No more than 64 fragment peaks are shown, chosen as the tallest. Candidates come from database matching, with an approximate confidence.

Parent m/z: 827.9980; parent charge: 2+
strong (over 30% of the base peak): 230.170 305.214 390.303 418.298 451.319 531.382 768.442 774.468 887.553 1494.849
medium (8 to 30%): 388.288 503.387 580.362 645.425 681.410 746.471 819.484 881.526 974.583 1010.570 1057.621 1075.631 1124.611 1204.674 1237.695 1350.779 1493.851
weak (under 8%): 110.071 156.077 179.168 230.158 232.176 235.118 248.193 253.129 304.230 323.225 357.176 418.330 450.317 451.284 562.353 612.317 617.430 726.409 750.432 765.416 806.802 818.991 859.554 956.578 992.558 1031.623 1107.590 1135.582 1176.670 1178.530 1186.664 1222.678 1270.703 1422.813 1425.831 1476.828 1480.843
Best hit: (tmtpro)-LINELSTQ(deam)K(tmtpro)
Certainty: 0.99
PTMs: a TMTpro tag on the N-terminus, deamidation on Q8 and a TMTpro tag on K9
Molecular formula: C61[13C]14H129N13[15N]4O23
Share of listed intensity explained: 75%
Bond coverage: 8 of 8
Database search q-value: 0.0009
Species: Mus musculus
What each peak is:
b1 418.298
b4 774.468
y4 768.442
y1 451.319
intact tag 305.214
b2 531.382
b5 887.553
a1 390.303
y7 1124.611
y3 681.410
b3 645.425
y8 1237.695
y5 881.526
b6 974.583
y2 580.362
b8 1204.674
y6 1010.570
parent-NH3 2+ 819.484
a4 746.471
b7-H2O 1057.621
a2 503.387
b7 1075.631
int INE 357.176
a5 859.554
b8-H2O 1186.664
parent-H2O 2+ 818.991
y7-NH3 1107.590
b6-H2O 956.578
y2-H2O 562.353
y4-H2O 750.432
a3 617.430
y6-H2O 992.558

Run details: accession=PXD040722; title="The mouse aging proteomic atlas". Sample: Mus musculus. Experimental condition: strain: C57BL/6J; genotype: wild type; mixed in run: ages 6, 15, 24 and 30 months. Cleavage enzyme: trypsin. Instrument for these spectra: Orbitrap Fusion Lumos.